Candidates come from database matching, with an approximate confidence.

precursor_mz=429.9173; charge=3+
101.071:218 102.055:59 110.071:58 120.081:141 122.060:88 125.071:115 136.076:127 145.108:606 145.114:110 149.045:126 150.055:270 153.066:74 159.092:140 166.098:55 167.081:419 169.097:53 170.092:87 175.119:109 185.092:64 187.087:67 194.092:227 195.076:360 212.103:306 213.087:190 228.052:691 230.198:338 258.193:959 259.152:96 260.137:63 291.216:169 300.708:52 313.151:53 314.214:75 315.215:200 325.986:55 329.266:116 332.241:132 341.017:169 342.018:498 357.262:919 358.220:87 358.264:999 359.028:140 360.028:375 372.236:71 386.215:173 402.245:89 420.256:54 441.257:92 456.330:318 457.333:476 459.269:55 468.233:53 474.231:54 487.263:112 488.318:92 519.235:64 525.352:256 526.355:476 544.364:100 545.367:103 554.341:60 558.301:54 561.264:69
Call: (itraq4)-LNDAEITVLR, 90%
Chemical formula: C53[13C]3H98N15[15N]O18
Mass error: -1.2 ppm
Share of listed intensity explained: 19%
Bond coverage: 6 of 9
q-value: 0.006
Protein match: Fibrous sheath-interacting protein 2 (Fsip2, A2ARZ3)
Protein positions: 4029-4038
Neutral mass: 1286.730 Da
Stretches of unproven order: E5-I6, T7-L9
Fragment matches:
101.071 218 ?
102.055 59 immonium E
110.071 58 ?
120.081 141 ?
122.060 88 ?
125.071 115 ?
136.076 127 ?
145.108 606 cleaved tag
145.114 110 ?
149.045 126 ?
150.055 270 ?
153.066 74 ?
159.092 140 ?
166.098 55 ?
167.081 419 ?
169.097 53 ?
170.092 87 ?
175.119 109 y1
185.092 64 ?
187.087 67 ?
194.092 227 ?
195.076 360 ?
212.103 306 ?
213.087 190 ?
228.052 691 ?
230.198 338 a1
258.193 959 b1
259.152 96 ?
260.137 63 ?
291.216 169 ?
300.708 52 ?
313.151 53 ?
314.214 75 ?
315.215 200 ?
325.986 55 ?
329.266 116 ?
332.241 132 ?
341.017 169 ?
342.018 498 ?
357.262 919 ?
358.220 87 ?
358.264 999 ?
359.028 140 ?
360.028 375 ?
372.236 71 b2
386.215 173 ?
402.245 89 ?
420.256 54 ?
441.257 92 ?
456.330 318 ?
457.333 476 ?
459.269 55 a3
468.233 53 ?
474.231 54 ?
487.263 112 b3
488.318 92 y4
519.235 64 ?
525.352 256 ?
526.355 476 ?
544.364 100 ?
545.367 103 ?
554.341 60 ?
558.301 54 b4
561.264 69 ?

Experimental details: Sample source (organism): Mus musculus. Sample conditions: material: sperm; itraq mix: Cmtm4 knockout and wild type. Digestion was done with trypsin. Spectra from Q Exactive.